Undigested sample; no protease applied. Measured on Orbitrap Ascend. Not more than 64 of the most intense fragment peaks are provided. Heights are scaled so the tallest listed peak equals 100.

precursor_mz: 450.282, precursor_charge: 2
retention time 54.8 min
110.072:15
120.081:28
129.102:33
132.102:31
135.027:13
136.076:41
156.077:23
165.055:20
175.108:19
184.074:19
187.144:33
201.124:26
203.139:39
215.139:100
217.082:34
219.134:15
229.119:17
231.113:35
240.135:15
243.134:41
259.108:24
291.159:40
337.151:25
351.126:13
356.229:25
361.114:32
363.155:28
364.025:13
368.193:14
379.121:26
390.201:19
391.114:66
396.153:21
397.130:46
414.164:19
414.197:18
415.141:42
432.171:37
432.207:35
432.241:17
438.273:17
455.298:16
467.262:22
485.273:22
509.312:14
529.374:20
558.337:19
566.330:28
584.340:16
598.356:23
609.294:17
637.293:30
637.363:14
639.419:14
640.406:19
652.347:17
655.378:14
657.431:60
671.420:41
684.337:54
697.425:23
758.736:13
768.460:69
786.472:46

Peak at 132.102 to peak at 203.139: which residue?
Taking the difference yields 71.037, in agreement with alanine (A), residue mass 71.037.

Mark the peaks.
y1 +L = 132.102, y2 +A = 203.139, y5 +KVV = 529.374, y6 +Q = 657.431, y7 +E = 786.472, b2 +IE = 243.134, b5 +QKV = 598.356, b6 +V = 697.425, b7 +A = 768.460, y6-NH3 = 640.406, a2 = 215.139, internal QKV = 356.229, internal QKVV = 455.298, internal EQKV = 485.273

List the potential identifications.
  IEQKVVAL | 0.99